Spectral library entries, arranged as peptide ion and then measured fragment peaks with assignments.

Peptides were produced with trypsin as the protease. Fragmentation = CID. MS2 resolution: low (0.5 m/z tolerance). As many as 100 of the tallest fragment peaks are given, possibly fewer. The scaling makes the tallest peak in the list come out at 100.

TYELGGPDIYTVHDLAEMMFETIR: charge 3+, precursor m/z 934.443
394.06 = 8.9 "b3"
486.16 = 4.3
507.17 = 6.4 "b4"
518.29 = 4.7 "y4"
602.87 = 5.3
665.33 = 6.0 "y5"
746.83 = 7.3
783.05 = 4.2
796.41 = 13.8 "y6 or y13++"
799.47 = 7.0
815.22 = 3.8
820.57 = 3.7
827.25 = 4.2
834.70 = 4.0
836.21 = 4.0
837.16 = 5.2
842.48 = 4.0
843.65 = 6.6
845.33 = 4.5
846.97 = 6.0 "y14++"
851.93 = 4.6
852.94 = 6.9
862.98 = 3.9
863.92 = 4.5
872.34 = 3.6
873.39 = 5.4 "b16++"
874.84 = 5.8
876.49 = 6.5
880.41 = 4.1
883.71 = 5.4
884.34 = 3.4
884.99 = 4.5
887.91 = 4.9
893.39 = 12.7
894.08 = 5.0
898.53 = 6.9
899.52 = 11.2
900.60 = 5.2
906.38 = 7.9
907.53 = 23.0
908.58 = 9.2
909.73 = 3.6
911.36 = 4.2
916.09 = 11.1
917.08 = 20.5
918.00 = 8.4
919.41 = 6.2
920.24 = 5.3
920.94 = 5.0
922.45 = 20.0
923.56 = 8.7
924.91 = 5.8
980.15 = 3.7
984.54 = 4.2
995.58 = 4.9
997.18 = 4.0
999.83 = 5.5
1004.06 = 11.2
1006.78 = 4.1
1010.30 = 3.6
1049.55 = 4.0
1054.61 = 3.4
1057.30 = 4.7
1061.76 = 4.9
1064.22 = 3.6
1069.07 = 5.6 "b19++"
1085.20 = 3.4
1091.21 = 33.1 "y18++"
1102.68 = 3.8
1110.61 = 4.3
1119.77 = 41.0 "y19++"
1120.74 = 7.1
1125.65 = 4.5
1127.12 = 9.7
1133.56 = 6.4
1136.98 = 3.8
1148.24 = 100.0 "y20++"
1149.06 = 23.5
1154.82 = 3.7
1164.37 = 7.5
1174.44 = 3.5
1195.80 = 4.7
1204.55 = 19.6 "y21++"
1205.18 = 28.5
1206.04 = 9.5
1236.65 = 6.5
1239.38 = 4.6
1241.31 = 5.3
1243.19 = 4.5
1249.47 = 4.8
1254.38 = 4.0
1256.22 = 4.8
1260.29 = 8.1 "y22-H2O++"
1260.95 = 6.6
1269.32 = 55.6 "y22++"
1270.11 = 8.3
1271.30 = 3.5
1280.17 = 13.4
1355.63 = 4.1 "y11"
1596.63 = 5.3
Certainty: 99%

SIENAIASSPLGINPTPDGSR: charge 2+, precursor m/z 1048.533
531.21 = 14.6 "y5"
589.25 = 11.1
632.20 = 10.7 "y6"
699.36 = 10.3 "b7"
716.36 = 10.6
729.33 = 39.2 "y7"
767.51 = 12.0
784.45 = 21.7
812.56 = 10.3
814.11 = 13.7
838.14 = 18.3
843.43 = 100.0 "y8"
844.49 = 27.7 "y8 isotope"
854.62 = 9.8
855.57 = 17.1
857.48 = 16.6
863.92 = 16.8
868.19 = 11.8
873.40 = 14.3 "b9"
879.37 = 11.8
883.61 = 17.6
884.93 = 10.2
886.96 = 20.3
912.03 = 11.5
917.18 = 11.1
924.92 = 14.2
929.26 = 18.7
941.04 = 23.5
942.05 = 12.1
950.24 = 13.6
950.96 = 12.0
955.01 = 12.6
956.47 = 10.7 "y9"
957.95 = 14.4
962.87 = 17.2
965.51 = 12.0
966.58 = 13.9
967.95 = 13.4
968.92 = 12.3
977.36 = 13.6
978.90 = 16.2
980.55 = 10.1
985.17 = 12.7
989.70 = 21.7
990.72 = 15.8
991.86 = 22.3
992.99 = 10.0
994.38 = 12.3
995.30 = 28.3
996.02 = 13.4
998.85 = 19.3
999.73 = 19.2
1001.95 = 12.2
1005.67 = 11.5
1006.75 = 21.3
1007.46 = 27.7
1008.45 = 29.0
1009.86 = 12.5
1013.40 = 40.3 "y10"
1014.52 = 40.8
1015.73 = 58.0
1016.61 = 61.2
1019.79 = 11.9
1021.19 = 38.9
1022.18 = 22.4
1025.53 = 33.1
1026.74 = 27.8
1027.56 = 14.7
1028.89 = 17.9
1030.21 = 74.9
1031.15 = 72.1
1032.02 = 38.3
1063.63 = 10.8
1066.70 = 11.8
1067.57 = 10.1
1104.48 = 11.8
1114.44 = 22.3
1121.87 = 11.0
1128.57 = 16.1
1157.47 = 10.3
1205.23 = 11.5
1223.57 = 73.3 "y12"
1224.64 = 33.0 "y12 isotope"
1235.69 = 24.8 "b13-H2O"
1236.61 = 17.5
1253.70 = 57.5 "b13"
1254.65 = 13.8 "b13 isotope"
1305.80 = 10.8
1310.65 = 26.9 "y13"
1311.71 = 14.0 "y13 isotope"
1333.62 = 11.6
1349.77 = 19.0
1367.69 = 19.1 "b14"
1397.77 = 28.7 "y14"
1398.62 = 20.8 "y14 isotope"
1468.72 = 52.1 "y15"
1469.68 = 15.6 "y15 isotope"
1565.65 = 12.4
1566.79 = 10.4
1581.79 = 11.0 "y16"
Certainty: 99%